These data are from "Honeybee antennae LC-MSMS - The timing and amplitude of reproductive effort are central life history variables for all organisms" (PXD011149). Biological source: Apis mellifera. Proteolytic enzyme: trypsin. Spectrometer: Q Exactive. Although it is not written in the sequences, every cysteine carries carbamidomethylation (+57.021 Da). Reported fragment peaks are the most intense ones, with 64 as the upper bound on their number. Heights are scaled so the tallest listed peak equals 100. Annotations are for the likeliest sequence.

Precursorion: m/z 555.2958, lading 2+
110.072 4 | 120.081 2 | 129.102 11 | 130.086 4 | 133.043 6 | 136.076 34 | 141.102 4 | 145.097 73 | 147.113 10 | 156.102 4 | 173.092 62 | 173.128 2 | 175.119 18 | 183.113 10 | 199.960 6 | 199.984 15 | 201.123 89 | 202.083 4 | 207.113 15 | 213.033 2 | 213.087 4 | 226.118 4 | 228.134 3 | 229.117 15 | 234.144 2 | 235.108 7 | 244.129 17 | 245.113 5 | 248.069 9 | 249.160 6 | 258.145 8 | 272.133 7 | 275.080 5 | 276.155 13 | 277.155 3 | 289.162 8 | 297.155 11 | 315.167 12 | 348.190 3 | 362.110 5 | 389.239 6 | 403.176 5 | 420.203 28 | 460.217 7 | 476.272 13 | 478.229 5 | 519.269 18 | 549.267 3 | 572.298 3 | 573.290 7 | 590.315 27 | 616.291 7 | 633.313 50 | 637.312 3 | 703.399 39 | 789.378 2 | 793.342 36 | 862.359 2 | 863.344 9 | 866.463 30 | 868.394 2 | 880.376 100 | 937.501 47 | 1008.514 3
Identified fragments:
147.113,y(1)
276.155,y(2)
389.239,y(3)
476.272,y(4)
590.315,y(5)
703.399,y(6)
866.463,y(7)
937.501,y(8)
173.092,b(2)
244.129,b(3)
129.102,y(1)-H2O
130.086,y(1)-NH3
258.145,y(2)-H2O
572.298,y(5)-H2O
573.290,y(5)-NH3
226.118,b(3)-H2O
145.097,a(2)
173.128,internal SI-CO
183.113,internal SI-H2O
201.123,internal SI
202.083,internal NS
207.113,internal AY-CO
228.134,internal IN
235.108,internal AY
249.160,internal YI-CO
277.155,internal YI
297.155,internal INS-H2O
315.167,internal INS
348.190,internal AYI
478.229,internal YINS
136.076,imm(Y)
Ranking: {"TAAYINSIEK": 0.99}
Mods: none
Chemical formula: C49H80N12O17
Mass error: +0.5 ppm
Bonds covered: 8 of 9
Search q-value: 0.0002
Protein: glutamate dehydrogenase [NAD(P)(+)] (409253, A0A7M7ILW7)
Location: 565-574
Organism: Apis mellifera
Stretches of unproven order: T1-A2